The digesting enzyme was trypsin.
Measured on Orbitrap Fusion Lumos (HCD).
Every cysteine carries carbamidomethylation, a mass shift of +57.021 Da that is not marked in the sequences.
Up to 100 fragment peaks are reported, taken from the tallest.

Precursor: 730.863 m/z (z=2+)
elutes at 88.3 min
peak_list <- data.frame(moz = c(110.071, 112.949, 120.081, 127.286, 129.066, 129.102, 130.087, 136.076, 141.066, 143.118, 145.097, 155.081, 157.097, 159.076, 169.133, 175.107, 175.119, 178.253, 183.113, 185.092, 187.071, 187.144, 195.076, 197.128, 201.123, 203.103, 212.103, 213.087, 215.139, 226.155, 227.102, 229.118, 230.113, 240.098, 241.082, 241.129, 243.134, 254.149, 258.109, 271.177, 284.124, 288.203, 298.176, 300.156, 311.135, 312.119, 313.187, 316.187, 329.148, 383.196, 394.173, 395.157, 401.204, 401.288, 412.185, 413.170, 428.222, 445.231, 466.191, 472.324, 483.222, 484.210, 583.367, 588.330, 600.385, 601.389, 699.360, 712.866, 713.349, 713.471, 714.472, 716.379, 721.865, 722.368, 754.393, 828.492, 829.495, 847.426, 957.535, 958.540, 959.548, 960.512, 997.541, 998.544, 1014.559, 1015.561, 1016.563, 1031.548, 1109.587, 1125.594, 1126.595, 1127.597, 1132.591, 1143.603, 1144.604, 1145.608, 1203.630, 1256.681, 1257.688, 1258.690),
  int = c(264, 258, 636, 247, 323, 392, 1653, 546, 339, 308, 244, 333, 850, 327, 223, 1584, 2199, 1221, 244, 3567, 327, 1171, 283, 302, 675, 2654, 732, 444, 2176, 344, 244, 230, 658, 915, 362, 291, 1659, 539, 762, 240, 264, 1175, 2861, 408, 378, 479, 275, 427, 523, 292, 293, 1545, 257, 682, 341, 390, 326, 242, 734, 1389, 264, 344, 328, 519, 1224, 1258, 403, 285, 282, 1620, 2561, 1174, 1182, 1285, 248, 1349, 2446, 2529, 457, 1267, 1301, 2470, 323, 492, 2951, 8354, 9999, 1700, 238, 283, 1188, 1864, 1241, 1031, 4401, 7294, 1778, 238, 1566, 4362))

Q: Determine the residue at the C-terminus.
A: The residue is arginine (R).

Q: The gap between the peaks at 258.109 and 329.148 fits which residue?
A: Measured gap 71.039 versus residue mass 71.037: a match to alanine (A).

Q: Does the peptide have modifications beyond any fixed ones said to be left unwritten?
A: None to report.

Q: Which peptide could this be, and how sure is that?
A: QEATALMQNWLR, 90%

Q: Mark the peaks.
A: 175.119: y(1), 230.113: a(2), 240.098: b(2)-H2O, 241.082: b(2)-NH3, 258.109: b(2), 271.177: y(2)-NH3, 288.203: y(2), 311.135: b(3)-H2O, 312.119: b(3)-NH3, 329.148: b(3), 412.185: b(4)-H2O, 413.170: b(4)-NH3, 483.222: b(5)-H2O, 484.210: b(5)-NH3, 588.330: y(4), 699.360: y(5)-NH3, 716.379: y(5), 721.865: precursor-H2O 2+, 722.368: precursor-NH3 2+, 847.426: y(6), 960.512: y(7), 1031.548: y(8), 1132.591: y(9), 1203.630: y(10)

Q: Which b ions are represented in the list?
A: b2 and b3.

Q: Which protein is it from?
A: DUF4160 domain-containing protein (Moth_0362, Q2RLJ3), residues 61 to 72.